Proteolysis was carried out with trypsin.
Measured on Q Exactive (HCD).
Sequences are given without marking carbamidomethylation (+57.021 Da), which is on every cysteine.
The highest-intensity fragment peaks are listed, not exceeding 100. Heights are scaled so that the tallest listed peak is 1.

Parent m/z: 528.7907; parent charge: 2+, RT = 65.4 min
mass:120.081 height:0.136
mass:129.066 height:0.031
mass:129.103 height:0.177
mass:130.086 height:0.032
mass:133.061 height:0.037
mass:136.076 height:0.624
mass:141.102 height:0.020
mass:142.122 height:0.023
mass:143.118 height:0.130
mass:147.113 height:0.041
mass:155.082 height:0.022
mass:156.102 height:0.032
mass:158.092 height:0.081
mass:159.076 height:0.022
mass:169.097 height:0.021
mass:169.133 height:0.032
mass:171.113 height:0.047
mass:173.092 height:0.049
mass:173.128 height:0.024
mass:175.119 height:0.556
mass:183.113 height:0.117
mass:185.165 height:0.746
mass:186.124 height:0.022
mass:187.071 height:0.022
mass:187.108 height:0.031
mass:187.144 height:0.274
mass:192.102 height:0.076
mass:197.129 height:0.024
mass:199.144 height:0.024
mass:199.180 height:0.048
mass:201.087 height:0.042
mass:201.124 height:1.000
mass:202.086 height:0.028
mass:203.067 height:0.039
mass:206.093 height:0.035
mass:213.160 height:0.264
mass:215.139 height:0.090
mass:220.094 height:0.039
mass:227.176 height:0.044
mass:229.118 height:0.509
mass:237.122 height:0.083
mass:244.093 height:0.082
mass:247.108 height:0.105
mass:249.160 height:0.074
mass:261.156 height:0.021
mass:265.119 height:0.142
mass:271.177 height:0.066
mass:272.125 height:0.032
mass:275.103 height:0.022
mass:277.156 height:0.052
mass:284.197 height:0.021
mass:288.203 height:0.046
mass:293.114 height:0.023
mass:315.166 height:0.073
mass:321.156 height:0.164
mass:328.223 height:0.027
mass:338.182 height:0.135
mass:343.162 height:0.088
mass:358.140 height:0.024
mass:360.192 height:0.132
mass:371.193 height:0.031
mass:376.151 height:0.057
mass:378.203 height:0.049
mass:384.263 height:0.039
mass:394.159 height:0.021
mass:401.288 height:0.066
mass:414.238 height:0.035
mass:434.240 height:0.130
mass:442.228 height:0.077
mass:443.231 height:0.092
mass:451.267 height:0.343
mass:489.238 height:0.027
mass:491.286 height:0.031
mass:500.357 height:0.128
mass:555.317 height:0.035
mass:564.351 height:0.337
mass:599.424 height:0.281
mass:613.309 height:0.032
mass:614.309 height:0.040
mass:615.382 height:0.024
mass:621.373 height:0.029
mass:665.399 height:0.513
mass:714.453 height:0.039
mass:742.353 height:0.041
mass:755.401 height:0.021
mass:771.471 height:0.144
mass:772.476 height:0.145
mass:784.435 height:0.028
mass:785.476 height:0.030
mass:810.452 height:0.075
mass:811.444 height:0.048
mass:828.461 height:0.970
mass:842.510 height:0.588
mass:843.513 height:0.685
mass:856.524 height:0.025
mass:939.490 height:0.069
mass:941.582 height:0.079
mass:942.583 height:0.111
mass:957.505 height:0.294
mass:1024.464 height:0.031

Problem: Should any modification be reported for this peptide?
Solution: No.

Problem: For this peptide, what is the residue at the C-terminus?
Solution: The residue is arginine (R).

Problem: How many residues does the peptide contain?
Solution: It contains 8 residues.

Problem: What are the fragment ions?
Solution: y1 +R 175.119, y2 +Y 338.182, y3 +L 451.267, y4 +I 564.351, y5 +T 665.399, y6 +Y 828.461, y7 +E 957.505, b2 +VE 229.118, y1-NH3 158.092, y2-NH3 321.156, y3-NH3 434.240, y6-H2O 810.452, y7-H2O 939.490, a2 201.124, int. TI-CO 187.144, int. TI-H2O 197.129, int. IL-CO 199.180, int. TI 215.139, int. IL 227.176, int. YT-CO 237.122, int. YT-H2O 247.108, int. LY-CO 249.160, int. YT 265.119, int. EY-H2O 275.103, int. LY 277.156, int. EY 293.114, int. TIL 328.223, int. YTI-H2O 360.192, int. EYT-H2O 376.151, int. YTI 378.203, int. EYT 394.159, int. YTIL 491.286, immonium Y 136.076

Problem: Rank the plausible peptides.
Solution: VEYTILYR
Confidence: firm
Could also be: -